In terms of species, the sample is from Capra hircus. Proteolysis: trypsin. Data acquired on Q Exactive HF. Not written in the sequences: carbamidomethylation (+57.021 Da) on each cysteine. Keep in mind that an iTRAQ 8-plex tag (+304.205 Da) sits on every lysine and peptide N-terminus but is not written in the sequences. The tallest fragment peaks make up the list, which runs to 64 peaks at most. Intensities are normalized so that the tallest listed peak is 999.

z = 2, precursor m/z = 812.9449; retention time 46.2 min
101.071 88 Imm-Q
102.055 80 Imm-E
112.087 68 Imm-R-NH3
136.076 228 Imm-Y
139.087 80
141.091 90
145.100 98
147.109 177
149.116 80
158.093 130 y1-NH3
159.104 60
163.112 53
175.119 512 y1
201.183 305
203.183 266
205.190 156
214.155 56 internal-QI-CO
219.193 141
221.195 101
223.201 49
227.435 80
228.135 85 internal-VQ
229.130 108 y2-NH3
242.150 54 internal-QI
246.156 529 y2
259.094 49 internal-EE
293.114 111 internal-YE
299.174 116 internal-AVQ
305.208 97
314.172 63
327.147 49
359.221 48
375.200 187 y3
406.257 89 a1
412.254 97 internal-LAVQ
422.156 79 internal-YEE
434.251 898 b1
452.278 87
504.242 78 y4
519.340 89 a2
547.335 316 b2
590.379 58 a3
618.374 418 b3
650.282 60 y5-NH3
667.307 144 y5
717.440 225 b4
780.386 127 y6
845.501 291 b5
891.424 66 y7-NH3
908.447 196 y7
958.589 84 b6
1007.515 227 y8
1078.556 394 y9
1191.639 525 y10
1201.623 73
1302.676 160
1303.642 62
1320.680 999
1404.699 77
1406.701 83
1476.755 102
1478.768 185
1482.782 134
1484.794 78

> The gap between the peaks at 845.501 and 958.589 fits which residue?
Spacing 113.088 -> leucine or isoleucine (L/I), residue mass 113.084.

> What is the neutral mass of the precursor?
1623.875 Da; that is (m/z − 1.00728) times 2.

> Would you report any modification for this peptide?
No.

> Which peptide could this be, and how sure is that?
ELAVQIYEEAR [near certain, 99%]

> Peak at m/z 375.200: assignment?
The signal at m/z 375.200 is annotated y3: the last 3 residues (EAR), charge 1+.